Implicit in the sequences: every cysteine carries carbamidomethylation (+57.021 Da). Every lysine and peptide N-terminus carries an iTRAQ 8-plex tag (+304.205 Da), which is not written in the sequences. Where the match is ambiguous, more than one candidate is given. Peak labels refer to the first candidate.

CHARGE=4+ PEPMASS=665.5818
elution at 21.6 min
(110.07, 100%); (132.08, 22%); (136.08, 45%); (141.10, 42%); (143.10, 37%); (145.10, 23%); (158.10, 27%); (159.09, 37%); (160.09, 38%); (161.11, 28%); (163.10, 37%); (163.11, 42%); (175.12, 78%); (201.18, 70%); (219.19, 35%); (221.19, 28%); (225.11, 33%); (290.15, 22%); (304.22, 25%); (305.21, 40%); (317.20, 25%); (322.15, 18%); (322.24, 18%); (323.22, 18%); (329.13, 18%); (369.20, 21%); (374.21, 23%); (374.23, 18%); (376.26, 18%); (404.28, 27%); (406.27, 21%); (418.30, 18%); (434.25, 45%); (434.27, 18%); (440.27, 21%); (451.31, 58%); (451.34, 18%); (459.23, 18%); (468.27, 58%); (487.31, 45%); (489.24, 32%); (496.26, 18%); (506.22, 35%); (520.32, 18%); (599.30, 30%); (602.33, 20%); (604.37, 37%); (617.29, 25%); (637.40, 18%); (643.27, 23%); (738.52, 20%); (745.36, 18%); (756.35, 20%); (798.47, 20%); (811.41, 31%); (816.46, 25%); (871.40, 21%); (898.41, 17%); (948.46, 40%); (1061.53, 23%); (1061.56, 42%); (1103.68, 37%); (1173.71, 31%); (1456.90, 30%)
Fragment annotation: y1 (175.12), y5 (602.33), y7 (816.46), y10 (1061.56), b1 (468.27), b4 (811.41), b5 (948.46), b8-H2O²⁺ (617.29), a1 (440.27), immonium H (110.07), immonium Y (136.08)
Shortlist:
1. YMPN[Deamidated]HAMTPHISGTTIDAQLR (prob. 75%)
Neutral mass: 2658.298 Da

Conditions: Taxon: Arachis hypogaea. Digested with trypsin. Data were collected on TripleTOF 5600.